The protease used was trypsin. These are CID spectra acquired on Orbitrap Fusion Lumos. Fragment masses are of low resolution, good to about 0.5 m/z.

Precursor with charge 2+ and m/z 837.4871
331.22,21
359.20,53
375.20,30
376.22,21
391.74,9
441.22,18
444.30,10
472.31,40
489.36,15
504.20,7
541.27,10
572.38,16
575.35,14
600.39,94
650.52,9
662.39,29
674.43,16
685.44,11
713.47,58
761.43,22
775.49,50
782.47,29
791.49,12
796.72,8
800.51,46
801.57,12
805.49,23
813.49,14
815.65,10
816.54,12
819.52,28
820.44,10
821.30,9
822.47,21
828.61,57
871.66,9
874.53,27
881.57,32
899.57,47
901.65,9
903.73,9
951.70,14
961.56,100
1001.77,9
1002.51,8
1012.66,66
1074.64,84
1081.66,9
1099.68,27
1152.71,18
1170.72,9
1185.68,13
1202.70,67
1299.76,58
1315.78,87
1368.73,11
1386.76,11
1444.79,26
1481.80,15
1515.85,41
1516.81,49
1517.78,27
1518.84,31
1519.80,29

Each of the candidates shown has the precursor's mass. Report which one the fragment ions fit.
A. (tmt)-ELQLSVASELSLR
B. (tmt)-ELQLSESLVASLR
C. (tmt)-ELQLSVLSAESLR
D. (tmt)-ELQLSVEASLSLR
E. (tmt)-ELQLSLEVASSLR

C

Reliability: high, 99%
Fragment ions: [(961.56, "y9"), (600.39, "b3"), (1315.78, "y12"), (1074.64, "y10"), (1202.70, "y11"), (1012.66, "b7"), (713.47, "b4"), (1299.76, "b10"), (828.61, "precursor-H2O++"), (359.20, "b1"), (775.49, "y7"), (899.57, "b6"), (800.51, "b5"), (472.31, "b2"), (881.57, "b6-H2O"), (375.20, "y3"), (662.39, "y6"), (782.47, "b5-H2O"), (874.53, "y8"), (1099.68, "b8"), (331.22, "a1"), (1152.71, "b9-H2O"), (572.38, "a3"), (1481.80, "b12-H2O"), (575.35, "y5"), (1185.68, "y11-NH3"), (801.57, "b5 isotope"), (685.44, "a4"), (1386.76, "b11"), (1368.73, "b11-H2O"), (444.30, "a2"), (1170.72, "b9"), (1081.66, "b8-H2O"), (504.20, "y4")]